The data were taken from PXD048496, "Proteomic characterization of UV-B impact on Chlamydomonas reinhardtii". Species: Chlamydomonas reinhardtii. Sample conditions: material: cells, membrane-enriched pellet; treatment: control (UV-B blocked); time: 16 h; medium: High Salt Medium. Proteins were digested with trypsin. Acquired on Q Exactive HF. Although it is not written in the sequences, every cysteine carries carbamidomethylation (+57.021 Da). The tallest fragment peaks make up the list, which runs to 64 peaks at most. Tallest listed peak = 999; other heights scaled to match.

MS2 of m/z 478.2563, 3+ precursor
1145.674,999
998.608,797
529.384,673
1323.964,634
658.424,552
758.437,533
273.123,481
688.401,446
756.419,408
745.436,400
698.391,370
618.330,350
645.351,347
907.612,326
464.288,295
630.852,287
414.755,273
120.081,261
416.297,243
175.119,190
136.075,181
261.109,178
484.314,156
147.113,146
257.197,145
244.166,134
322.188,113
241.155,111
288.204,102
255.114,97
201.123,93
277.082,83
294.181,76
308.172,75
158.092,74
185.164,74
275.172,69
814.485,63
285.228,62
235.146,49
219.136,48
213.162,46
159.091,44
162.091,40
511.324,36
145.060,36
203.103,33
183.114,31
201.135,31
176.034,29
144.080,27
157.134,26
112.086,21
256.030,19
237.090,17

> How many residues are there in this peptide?
13 amino acid residues.

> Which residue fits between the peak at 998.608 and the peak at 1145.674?
For a gap of 147.066, the match is phenylalanine (F), with residue mass 147.068.

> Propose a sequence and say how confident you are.
DGDFAVLSLRPSR (0.99)

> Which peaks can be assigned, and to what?
175.119 = y1 +R | 414.755 = y7^2+ | 464.288 = y8^2+ +V | 998.608 = y9 +A | 1145.674 = y10 +F | 630.852 = y11^2+ +D | 158.092 = y1-NH3 | 698.391 = y6-NH3 | 145.060 = a2 | 112.086 = Imm-R-NH3 | 120.081 = Imm-F